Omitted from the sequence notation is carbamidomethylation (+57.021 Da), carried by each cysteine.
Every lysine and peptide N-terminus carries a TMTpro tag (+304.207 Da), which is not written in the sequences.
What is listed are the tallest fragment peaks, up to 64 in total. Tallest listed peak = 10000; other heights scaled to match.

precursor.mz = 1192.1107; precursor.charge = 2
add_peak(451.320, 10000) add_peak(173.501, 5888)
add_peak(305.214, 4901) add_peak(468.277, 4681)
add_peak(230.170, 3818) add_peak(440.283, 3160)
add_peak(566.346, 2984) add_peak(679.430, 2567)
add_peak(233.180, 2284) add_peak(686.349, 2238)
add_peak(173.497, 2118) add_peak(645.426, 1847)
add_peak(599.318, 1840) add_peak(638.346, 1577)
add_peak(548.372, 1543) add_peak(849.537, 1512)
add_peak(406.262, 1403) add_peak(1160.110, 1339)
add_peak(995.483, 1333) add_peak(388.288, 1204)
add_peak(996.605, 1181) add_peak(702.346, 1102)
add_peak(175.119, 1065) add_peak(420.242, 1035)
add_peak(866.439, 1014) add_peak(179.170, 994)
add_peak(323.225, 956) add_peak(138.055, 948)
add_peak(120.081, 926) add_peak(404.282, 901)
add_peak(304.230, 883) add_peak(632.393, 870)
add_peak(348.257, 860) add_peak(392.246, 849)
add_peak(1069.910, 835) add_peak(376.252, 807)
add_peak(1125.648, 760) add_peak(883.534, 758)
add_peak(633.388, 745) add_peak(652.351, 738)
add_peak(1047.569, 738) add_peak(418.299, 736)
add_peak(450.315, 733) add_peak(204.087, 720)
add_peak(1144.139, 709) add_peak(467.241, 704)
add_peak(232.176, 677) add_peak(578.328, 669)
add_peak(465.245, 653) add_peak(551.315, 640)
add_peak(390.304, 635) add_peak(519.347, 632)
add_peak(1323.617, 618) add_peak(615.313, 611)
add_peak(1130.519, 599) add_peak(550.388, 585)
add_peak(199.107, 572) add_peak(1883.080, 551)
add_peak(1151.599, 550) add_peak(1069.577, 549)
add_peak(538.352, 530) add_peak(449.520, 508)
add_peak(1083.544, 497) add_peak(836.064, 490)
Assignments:
451.320: y1 +K
566.346: y2 +D
679.430: y3 +L
849.537: y5 +GI
996.605: y6 +F
1125.648: y7 +E
468.277: b1 +Y
599.318: b2 +M
686.349: b3 +S
1130.519: b7
866.439: b5-CH4SO
995.483: b6-CH4SO
1323.617: b9-CH4SO
440.283: a1
1160.110: prec-CH4SO++
120.081: imm F
305.214: intact tag
Match: YMSPM(+15.99)EAQEFGILDK
Confidence in the match: probable
Modified residues: oxidation on M5
Precursor mass error: -1.2 ppm
Matched intensity: 46%
Bonds covered: 10 of 14
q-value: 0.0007
Protein: ATP-dependent Clp protease proteolytic subunit (Clpp, A6KQT9)
Observed mass: 2382.207 Da

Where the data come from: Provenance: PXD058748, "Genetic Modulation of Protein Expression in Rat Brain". Sample organism: Rattus norvegicus. Conditions of this sample: material: whole brain. The digesting enzyme was trypsin. Instrument: Orbitrap Fusion; fragmentation: HCD.